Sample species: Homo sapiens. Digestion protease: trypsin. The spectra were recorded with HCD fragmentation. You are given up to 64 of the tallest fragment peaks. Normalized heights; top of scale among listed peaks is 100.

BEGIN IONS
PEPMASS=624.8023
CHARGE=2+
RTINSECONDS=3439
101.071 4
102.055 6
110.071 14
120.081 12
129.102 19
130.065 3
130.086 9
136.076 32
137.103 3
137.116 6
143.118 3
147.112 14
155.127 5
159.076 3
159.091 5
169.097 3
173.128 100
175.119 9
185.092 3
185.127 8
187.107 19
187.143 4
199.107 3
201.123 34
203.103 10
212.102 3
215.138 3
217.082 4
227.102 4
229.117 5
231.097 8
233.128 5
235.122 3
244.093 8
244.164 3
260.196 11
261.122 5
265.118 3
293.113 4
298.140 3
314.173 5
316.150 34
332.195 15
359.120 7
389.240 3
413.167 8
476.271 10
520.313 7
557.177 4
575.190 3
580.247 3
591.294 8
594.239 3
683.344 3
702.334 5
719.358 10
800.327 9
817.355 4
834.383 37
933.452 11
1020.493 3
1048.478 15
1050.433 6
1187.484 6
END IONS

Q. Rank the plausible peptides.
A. SLDVN[Deamidated]QDSELK (95%)

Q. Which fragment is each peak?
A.
101.071 Imm-Q
102.055 Imm-E
129.102 y1-H2O
130.086 y1-NH3
147.112 y1
173.128 a2
201.123 b2
217.082 internal-SE
229.117 internal-LD
244.093 internal-N[Deamidated]Q
260.196 y2
298.140 b3-H2O
316.150 b3
359.120 internal-N[Deamidated]QD
389.240 y3
476.271 y4
591.294 y5
702.334 y6-NH3
719.358 y6
817.355 y7-NH3
834.383 y7
933.452 y8
1048.478 y9

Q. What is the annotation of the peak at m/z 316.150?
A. The peak at m/z 316.150 is assigned to b3, which represents the first 3 residues (SLD), charge 1+.